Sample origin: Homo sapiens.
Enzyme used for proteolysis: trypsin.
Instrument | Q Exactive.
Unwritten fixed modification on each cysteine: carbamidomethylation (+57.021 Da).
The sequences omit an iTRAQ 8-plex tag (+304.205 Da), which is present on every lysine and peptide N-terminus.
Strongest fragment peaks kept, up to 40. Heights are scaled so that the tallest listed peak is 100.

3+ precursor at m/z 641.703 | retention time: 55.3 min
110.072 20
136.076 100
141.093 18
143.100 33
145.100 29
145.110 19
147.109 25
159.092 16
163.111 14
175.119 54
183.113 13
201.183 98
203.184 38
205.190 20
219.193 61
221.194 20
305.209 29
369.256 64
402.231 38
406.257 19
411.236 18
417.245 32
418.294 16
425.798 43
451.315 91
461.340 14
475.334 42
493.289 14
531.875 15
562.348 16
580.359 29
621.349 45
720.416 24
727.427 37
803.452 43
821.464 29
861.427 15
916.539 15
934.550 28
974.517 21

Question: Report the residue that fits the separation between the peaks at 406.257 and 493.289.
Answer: The residue matching the gap of 87.032 is serine (S), residue mass 87.032.

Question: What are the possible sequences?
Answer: {"TSQVTLYVFEK": "very high, 99%"}

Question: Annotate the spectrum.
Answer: {"136.076": "imm(Y)", "305.209": "tag ion", "406.257": "b1", "451.315": "y1", "493.289": "b2", "562.348": "y2-H2O", "580.359": "y2", "621.349": "b3", "720.416": "b4", "727.427": "y3", "803.452": "b5-H2O", "821.464": "b5", "916.539": "b6-H2O", "934.550": "b6"}

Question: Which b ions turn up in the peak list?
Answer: b1, b2, b3, b4, b5 and b6.

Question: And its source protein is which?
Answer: Myelin protein P0 (MPZ, P25189), residues 139 to 149.

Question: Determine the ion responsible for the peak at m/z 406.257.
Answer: The peak at m/z 406.257 belongs to b1, i.e. the first residue (T), charge 1+.